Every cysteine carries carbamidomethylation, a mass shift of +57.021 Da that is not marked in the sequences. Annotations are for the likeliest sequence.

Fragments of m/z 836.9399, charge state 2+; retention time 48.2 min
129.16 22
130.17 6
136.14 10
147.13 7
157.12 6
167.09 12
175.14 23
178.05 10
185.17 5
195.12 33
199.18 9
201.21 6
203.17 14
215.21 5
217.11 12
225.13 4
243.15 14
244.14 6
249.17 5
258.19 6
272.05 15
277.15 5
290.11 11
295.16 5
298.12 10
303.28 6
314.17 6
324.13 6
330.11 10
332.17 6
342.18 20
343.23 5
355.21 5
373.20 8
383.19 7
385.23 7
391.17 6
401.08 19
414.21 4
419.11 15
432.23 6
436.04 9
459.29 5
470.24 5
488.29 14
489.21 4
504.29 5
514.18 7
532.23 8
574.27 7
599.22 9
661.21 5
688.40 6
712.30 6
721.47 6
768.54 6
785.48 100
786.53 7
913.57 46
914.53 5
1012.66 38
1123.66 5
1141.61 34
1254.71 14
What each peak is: 175.14 [y1]; 488.29 [y4]; 688.40 [y6]; 785.48 [y7]; 913.57 [y8]; 1012.66 [y9]; 1141.61 [y10]; 1254.71 [y11]; 203.17 [b2]; 290.11 [b3]; 419.11 [b4]; 532.23 [b5]; 661.21 [b6]; 157.12 [y1-H2O]; 470.24 [y4-H2O]; 768.54 [y7-NH3]; 1123.66 [y10-H2O]; 185.17 [b2-H2O]; 272.05 [b3-H2O]; 401.08 [b4-H2O]; 514.18 [b5-H2O]; 391.17 [a4]; 504.29 [a5]; 489.21 [y4 iso1]; 786.53 [y7 iso1]; 914.53 [y8 iso1]
Peptide candidates:
* SDSELEVKPAESLLR (confidence 0.99)
PTMs: none
Calculated monoisotopic mass: 1671.8679 Da
Protein: Phosphatidate phosphatase LPIN2 (LPIN2, Q92539)
Taxon: Homo sapiens
Precursor neutral mass: 1671.865 Da
Order not shown by the fragments: S1-D2, A10-E11, S12-L14

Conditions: Source organism: Homo sapiens. Sample details: run type: fraction series; strain: HCCLM3; material: cultured cells; health: hepatocellular carcinoma; medium: DMEM with 10% fetal bovine serum; extract: whole-cell lysate tryptic peptides, high-pH reversed-phase fractionated; fraction: 3. Enzymatic digestion was performed using trypsin. Acquisition details: instrument Q Exactive HF, fragmentation HCD. Fragment tolerance: 0.5 m/z.